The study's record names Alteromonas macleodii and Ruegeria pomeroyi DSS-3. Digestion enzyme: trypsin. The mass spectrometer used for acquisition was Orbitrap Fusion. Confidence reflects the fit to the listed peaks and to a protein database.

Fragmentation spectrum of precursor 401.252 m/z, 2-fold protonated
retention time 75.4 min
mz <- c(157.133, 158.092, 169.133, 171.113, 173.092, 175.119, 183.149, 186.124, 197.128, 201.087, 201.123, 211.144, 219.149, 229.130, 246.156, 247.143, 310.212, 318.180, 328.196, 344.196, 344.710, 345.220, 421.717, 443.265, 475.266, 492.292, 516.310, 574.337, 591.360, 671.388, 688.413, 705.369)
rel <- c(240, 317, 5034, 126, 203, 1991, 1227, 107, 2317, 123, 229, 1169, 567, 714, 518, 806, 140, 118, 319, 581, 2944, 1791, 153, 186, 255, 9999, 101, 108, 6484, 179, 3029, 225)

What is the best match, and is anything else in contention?
LPVFVAR
Est. probability: 99%

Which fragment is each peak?
175.12 y1; 246.16 y2; 345.22 y3; 492.29 y4; 591.36 y5; 688.41 y6; 344.71 y6++; 211.14 b2; 310.21 b3; 158.09 y1-NH3; 229.13 y2-NH3; 328.20 y3-NH3; 475.27 y4-NH3; 574.34 y5-NH3; 671.39 y6-NH3; 183.15 a2; 169.13 internal PV-CO; 171.11 internal VA; 197.13 internal PV; 219.15 internal VF-CO; 247.14 internal VF; 318.18 internal FVA; 344.20 internal PVF; 443.27 internal PVFV

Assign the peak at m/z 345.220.
m/z 345.220: y3, the last 3 residues (VAR), charge 1+.

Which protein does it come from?
Flavin-dependent thymidylate synthase (thyX, Q5LTY7, Ruegeria pomeroyi), residues 102 to 108.